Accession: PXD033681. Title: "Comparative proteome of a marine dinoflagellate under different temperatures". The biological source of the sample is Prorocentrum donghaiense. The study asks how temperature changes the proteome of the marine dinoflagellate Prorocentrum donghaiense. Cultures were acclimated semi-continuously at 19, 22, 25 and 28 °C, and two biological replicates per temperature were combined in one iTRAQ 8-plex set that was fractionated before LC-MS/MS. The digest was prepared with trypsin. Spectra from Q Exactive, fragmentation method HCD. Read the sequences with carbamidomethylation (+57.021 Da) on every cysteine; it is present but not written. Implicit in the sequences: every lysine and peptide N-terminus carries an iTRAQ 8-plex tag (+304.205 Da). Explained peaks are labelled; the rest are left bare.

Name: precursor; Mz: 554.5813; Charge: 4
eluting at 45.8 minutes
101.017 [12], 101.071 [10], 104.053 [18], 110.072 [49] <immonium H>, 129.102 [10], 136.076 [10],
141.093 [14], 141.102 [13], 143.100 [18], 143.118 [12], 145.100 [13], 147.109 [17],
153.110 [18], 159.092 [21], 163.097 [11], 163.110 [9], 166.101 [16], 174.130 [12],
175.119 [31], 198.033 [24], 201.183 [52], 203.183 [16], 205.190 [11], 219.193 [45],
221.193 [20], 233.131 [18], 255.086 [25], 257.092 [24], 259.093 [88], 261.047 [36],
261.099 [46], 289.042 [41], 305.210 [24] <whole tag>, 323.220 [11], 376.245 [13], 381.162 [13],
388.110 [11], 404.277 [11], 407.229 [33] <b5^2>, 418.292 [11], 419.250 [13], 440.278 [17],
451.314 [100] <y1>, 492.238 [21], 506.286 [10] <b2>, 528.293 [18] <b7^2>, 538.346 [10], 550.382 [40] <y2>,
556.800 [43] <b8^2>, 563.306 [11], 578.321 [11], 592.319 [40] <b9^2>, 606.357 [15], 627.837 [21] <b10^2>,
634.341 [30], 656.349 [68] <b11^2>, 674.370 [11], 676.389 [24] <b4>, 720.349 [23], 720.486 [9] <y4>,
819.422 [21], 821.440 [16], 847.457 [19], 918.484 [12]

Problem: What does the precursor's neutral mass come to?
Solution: Subtract 1.00728 from the m/z and multiply the result by 4: 2214.296 Da.

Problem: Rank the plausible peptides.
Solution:
  SNVAHLEGAAGIAGLVK - near certain, 99%

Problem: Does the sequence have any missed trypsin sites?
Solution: The peptide contains none.

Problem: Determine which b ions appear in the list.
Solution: b2, b4, b5, b7, b8, b9, b10 and b11.

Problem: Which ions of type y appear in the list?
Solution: y1, y2 and y4.